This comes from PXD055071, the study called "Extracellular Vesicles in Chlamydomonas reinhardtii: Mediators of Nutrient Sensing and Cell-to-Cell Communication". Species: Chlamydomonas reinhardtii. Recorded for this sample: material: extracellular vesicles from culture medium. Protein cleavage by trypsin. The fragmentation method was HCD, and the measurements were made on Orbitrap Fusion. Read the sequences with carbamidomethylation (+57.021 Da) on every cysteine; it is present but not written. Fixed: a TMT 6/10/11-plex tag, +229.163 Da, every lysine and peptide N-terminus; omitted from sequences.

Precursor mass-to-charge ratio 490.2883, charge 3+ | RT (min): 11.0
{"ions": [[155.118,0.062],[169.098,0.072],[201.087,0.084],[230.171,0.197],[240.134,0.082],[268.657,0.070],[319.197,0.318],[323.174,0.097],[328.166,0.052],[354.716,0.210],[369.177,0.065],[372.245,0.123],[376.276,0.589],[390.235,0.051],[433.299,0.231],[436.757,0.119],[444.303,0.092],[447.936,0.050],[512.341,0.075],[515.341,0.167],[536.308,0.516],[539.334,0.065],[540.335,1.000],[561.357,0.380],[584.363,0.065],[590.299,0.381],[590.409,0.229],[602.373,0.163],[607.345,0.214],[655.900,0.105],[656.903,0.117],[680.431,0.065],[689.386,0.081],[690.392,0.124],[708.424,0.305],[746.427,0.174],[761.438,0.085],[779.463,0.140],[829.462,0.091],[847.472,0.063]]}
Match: AAPAPAAEAGGK
Confidence: almost certain
PTMs: only the fixed ones
Calculated mass: 1467.8451 Da
Share of listed intensity explained: 49%
Backbone bonds with an ion: 7 of 11
Precursor neutral mass: 1467.843 Da
Marked peaks: 169.098 int(AP), 201.087 int(AE), 230.171 intact tag, 240.134 int(APA), 369.177 int(PAAE), 372.245 b2, 376.276 y1, 433.299 y2, 512.341 a4, 540.335 b4, 561.357 y4, 680.431 a6, 708.424 b6, 761.438 y6, 779.463 b7